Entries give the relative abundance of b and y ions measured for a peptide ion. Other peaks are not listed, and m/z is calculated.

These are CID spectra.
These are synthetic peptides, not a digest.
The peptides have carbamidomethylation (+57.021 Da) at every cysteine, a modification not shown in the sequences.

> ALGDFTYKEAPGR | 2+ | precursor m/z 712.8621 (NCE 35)
232.140	11	y2
242.150	17	b3
329.188	378	y6^2
329.193	378	y3
357.177	85	b4
400.230	690	y4
410.719	37	y7^2
461.243	56	y8^2
504.245	58	b5
513.251	22	b9^2
529.273	632	y5
534.777	760	y9^2
592.291	101	y10^2
597.295	14	b11^2
605.293	75	b6
620.801	999	y11^2
625.806	11	b12^2
657.368	603	y6
677.344	295	y12^2
768.356	82	b7
820.431	609	y7
896.451	54	b8
921.479	566	y8
1025.494	322	b9
1068.547	228	y9
1096.531	285	b10
1183.574	30	y10
1193.584	9	b11
1240.596	190	y11
1250.605	21	b12
1353.680	1	y12

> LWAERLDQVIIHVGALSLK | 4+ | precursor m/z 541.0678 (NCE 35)
230.660	6	y4^2
260.197	4	y2
266.179	2	y5^2
300.171	602	b2
313.199	3	y9^3
328.679	7	b5^2
344.224	20	y7^2
347.229	12	y3
371.208	58	b3
385.221	15	b6^2
412.753	83	y8^2
426.603	28	y12^3
442.735	61	b7^2
464.945	5	y13^3
469.295	33	y9^2
500.250	22	b4
506.764	43	b8^2
525.300	47	b13^3
525.837	140	y10^2
531.350	24	y5
554.674	70	y15^3
556.298	28	b9^2
567.986	19	b15^3
575.371	58	y11^2
588.372	174	y6
597.688	107	y16^3
605.681	6	b16^3
612.840	9	b10^2
634.691	12	b17^3
639.401	113	y12^2
656.352	22	b5
672.386	7	b18^3
683.393	999	y18^3
687.440	99	y7
696.914	42	y13^2
737.912	36	b12^2
753.456	16	y14^2
769.436	10	b6
824.499	26	y8
831.507	1	y15^2
884.462	12	b7
931.547	3	y17^2
937.583	29	y9
951.533	27	b17^2
1012.521	4	b8
1024.586	1	y18^2
1050.667	6	y10
1111.589	4	b9
1224.674	5	b10
1337.758	1	b11

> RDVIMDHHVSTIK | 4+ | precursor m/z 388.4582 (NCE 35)
147.113	24	y1
181.126	1	y3^2
224.642	4	y4^2
228.806	84	y6^3
242.648	25	b4^2
260.197	8	y2
272.135	93	b2
274.176	105	y5^2
274.492	105	y7^3
308.168	9	b5^2
312.835	14	y8^3
342.706	24	y6^2
356.515	277	y9^3
361.245	31	y3
365.681	4	b6^2
368.519	27	b9^3
371.204	881	b3
394.210	24	y10^3
397.529	31	b10^3
411.235	173	y7^2
427.232	82	y11^3
431.212	11	b11^3
434.211	5	b7^2
448.277	87	y4
468.749	444	y8^2
468.907	444	b12^3
484.288	285	b4
502.740	151	b8^2
534.269	999	y9^2
547.345	29	y5
552.274	17	b9^2
590.811	100	y10^2
595.790	9	b10^2
615.328	9	b5
640.345	1	y11^2
646.314	21	b11^2
684.404	41	y6
730.355	25	b6
821.463	1	y7
867.414	7	b7
936.490	2	y8

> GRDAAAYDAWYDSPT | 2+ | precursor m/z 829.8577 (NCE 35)
304.150	132	y3
329.157	27	b3
353.169	5	b7^2
400.194	36	b4
419.177	48	y4
446.201	9	b9^2
471.231	133	b5
539.241	23	b10^2
542.268	234	b6
582.241	336	y5
678.286	46	b12^2
705.331	469	b7
721.802	129	b13^2
768.320	350	y6
770.329	262	b14^2
801.347	7	y14^2
820.358	156	b8
839.357	42	y7
891.396	460	b9
954.384	129	y8
1077.475	999	b10
1117.447	141	y9
1188.484	81	y10
1240.538	386	b11
1259.521	26	y11
1330.559	7	y12
1355.565	370	b12
1442.597	882	b13
1445.586	33	y13
1539.650	1	b14

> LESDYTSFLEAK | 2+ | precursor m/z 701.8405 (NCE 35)
218.150	25	y2
243.134	181	b2
330.166	31	b3
347.193	61	y3
445.193	73	b4
460.277	84	y4
537.261	13	y9^2
607.345	67	y5
608.256	120	b5
645.298	44	y11^2
694.377	166	y6
709.304	3	b6
795.425	350	y7
796.336	57	b7
943.404	40	b8
958.488	224	y8
1056.488	63	b9
1073.515	129	y9
1160.547	999	y10
1185.531	78	b10
1256.568	33	b11
1289.590	29	y11

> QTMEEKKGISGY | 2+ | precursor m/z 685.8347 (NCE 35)
230.114	47	b2
239.103	96	y2
326.135	510	y3
361.154	31	b3
439.219	52	y4
441.240	143	y8^2
490.197	110	b4
496.240	290	y5
523.271	204	b9^2
566.787	87	b10^2
571.282	999	y10^2
595.298	474	b11^2
619.239	125	b5
621.805	522	y11^2
624.335	662	y6
747.334	13	b6
752.430	953	y7
875.429	211	b7
881.473	504	y8
932.451	14	b8
1010.515	439	y9
1045.535	274	b9
1132.567	8	b10
1141.556	433	y10
1242.604	44	y11

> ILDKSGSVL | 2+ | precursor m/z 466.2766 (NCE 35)
132.102	4	y1
227.175	277	b2
231.170	26	y2
235.652	1	b4^2
279.168	2	b5^2
318.202	6	y3
342.202	29	b3
351.195	3	b7^2
353.193	7	y7^2
375.224	8	y4
400.729	82	b8^2
409.735	73	y8^2
470.297	1	b4
557.329	11	b5
590.351	46	y6
614.351	9	b6
701.383	48	b7
705.378	999	y7
800.451	162	b8
818.462	105	y8

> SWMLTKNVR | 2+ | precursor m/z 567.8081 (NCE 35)
175.119	48	y1
274.119	655	b2
274.187	655	y2
309.190	36	y5^2
365.732	79	y6^2
374.197	29	b6^2
388.230	270	y3
405.159	381	b3
431.218	999	b7^2
431.252	999	y7^2
516.325	339	y4
518.243	117	b4
524.292	179	y8^2
617.373	907	y5
619.291	79	b5
730.457	953	y6
747.386	25	b6
861.429	887	b7
861.497	887	y7
960.497	89	b8
1047.577	4	y8

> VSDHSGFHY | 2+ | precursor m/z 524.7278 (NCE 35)
182.081	32	y1
187.108	14	b2
220.100	1	b4^2
262.119	1	y4^2
263.616	1	b5^2
302.135	20	b3
319.140	128	y2
365.661	99	b7^2
431.678	321	y7^2
434.191	999	b8^2
439.194	97	b4
466.208	229	y3
475.194	558	y8^2
523.230	4	y4
526.226	11	b5
583.247	21	b6
610.262	295	y5
730.315	187	b7
747.321	134	y6
862.348	109	y7
867.374	91	b8
949.380	55	y8